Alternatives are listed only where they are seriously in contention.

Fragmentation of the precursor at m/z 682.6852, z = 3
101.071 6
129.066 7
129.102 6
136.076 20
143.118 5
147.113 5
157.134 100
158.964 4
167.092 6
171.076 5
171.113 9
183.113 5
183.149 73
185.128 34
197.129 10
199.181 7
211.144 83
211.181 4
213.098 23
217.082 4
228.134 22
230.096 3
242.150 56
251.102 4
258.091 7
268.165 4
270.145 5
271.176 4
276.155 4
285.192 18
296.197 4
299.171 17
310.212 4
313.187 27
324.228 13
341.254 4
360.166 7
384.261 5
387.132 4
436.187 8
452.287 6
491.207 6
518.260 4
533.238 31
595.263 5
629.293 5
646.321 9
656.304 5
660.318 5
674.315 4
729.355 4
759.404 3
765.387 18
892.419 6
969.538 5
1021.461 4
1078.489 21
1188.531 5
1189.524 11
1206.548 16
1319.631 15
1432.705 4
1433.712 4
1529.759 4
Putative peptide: AIGAVPLIQGEYM(+57.02)IPC(+57.02)EK
Estimated probability: 10%
Other candidates: (+57.02)-AIGAVPLIQGEYMIPC(+57.02)EK (confidence 5%); AIGAVPLIQGE(+57.02)YMIPC(+57.02)EK (confidence 5%); anything else (confidence 80%)
The fragments leave the site open.
Neutral mass: 2045.034 Da
Interpreted peaks for the first candidate:
101.071 6 imm Q
129.066 7 unassigned
129.102 6 y1-18
136.076 20 imm Y
143.118 5 unassigned
147.113 5 y1
157.134 100 a2
158.964 4 unassigned
167.092 6 unassigned
171.076 5 unassigned
171.113 9 unassigned
183.113 5 unassigned
183.149 73 unassigned
185.128 34 b2
197.129 10 unassigned
199.181 7 unassigned
211.144 83 unassigned
211.181 4 unassigned
213.098 23 unassigned
217.082 4 unassigned
228.134 22 internal GAV
230.096 3 unassigned
242.150 56 b3
251.102 4 unassigned
258.091 7 unassigned
268.165 4 internal AVP
270.145 5 unassigned
271.176 4 unassigned
276.155 4 y2
285.192 18 a4
296.197 4 unassigned
299.171 17 internal IQG
310.212 4 internal VPL
313.187 27 b4
324.228 13 internal PLI
341.254 4 unassigned
360.166 7 unassigned
384.261 5 unassigned
387.132 4 internal PC(+57.02)E
436.187 8 y3
452.287 6 internal PLIQ
491.207 6 unassigned
518.260 4 unassigned
533.238 31 y4
595.263 5 unassigned
629.293 5 y5-17
646.321 9 y5
656.304 5 unassigned
660.318 5 unassigned
674.315 4 unassigned
729.355 4 unassigned
759.404 3 unassigned
765.387 18 unassigned
892.419 6 unassigned
969.538 5 unassigned
1021.461 4 unassigned
1078.489 21 unassigned
1188.531 5 unassigned
1189.524 11 unassigned
1206.548 16 unassigned
1319.631 15 unassigned
1432.705 4 unassigned
1433.712 4 unassigned
1529.759 4 unassigned

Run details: Species: Rattus norvegicus. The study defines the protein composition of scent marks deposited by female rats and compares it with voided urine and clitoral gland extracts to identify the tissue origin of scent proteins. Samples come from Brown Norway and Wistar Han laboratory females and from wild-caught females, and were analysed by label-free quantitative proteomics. The sample: method: nanoLC-MS/MS, data-dependent acquisition, label-free. The enzyme used for digestion was trypsin.